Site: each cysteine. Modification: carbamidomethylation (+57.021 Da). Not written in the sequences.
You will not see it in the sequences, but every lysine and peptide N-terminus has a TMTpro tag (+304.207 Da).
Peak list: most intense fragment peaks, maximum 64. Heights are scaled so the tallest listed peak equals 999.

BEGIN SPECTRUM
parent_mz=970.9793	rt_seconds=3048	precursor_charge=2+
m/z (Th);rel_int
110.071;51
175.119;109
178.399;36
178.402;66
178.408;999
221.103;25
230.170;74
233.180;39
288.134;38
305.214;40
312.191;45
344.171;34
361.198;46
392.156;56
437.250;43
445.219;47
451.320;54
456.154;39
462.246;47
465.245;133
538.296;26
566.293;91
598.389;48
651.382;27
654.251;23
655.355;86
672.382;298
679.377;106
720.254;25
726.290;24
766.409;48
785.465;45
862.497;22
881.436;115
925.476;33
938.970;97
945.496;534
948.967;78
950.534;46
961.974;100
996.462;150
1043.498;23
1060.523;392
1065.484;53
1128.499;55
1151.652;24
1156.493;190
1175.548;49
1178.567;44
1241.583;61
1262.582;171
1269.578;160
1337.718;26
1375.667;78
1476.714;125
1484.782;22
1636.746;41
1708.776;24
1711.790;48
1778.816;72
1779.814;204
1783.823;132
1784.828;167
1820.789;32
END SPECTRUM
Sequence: CTLSDDCIPLTWR, almost certain
Formula: C77[13C]7H134N20[15N]2O26S2; Calculated mass: 1939.9457 Da; Mass error: -0.8 ppm; Explained intensity: 56%; Bond coverage: 11 of 12; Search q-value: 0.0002; Neutral mass: 1939.944 Da; Residues whose order the peaks leave open: P9-L10
Peak annotations: 175.119: y1; 288.134: int TW; 305.214: tag ion; 312.191: int PLT; 344.171: y2-NH3; 361.198: y2; 437.250: a1; 445.219: y3-NH3; 462.246: y3; 465.245: b1; 538.296: a2; 566.293: b2; 651.382: a3; 655.355: y5-NH3; 672.382: y5; 679.377: b3; 766.409: b4; 785.465: y6; 881.436: b5; 945.496: y7; 961.974: parent-H2O++; 996.462: b6; 1043.498: y8-NH3; 1060.523: y8; 1128.499: a7; 1156.493: b7; 1175.548: y9; 1241.583: a8; 1262.582: y10; 1269.578: b8; 1375.667: y11; 1476.714: y12

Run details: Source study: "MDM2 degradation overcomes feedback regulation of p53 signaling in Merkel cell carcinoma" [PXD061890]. Sample: Homo sapiens. Proteolysis was carried out with trypsin. Setup: Orbitrap Fusion Lumos, HCD.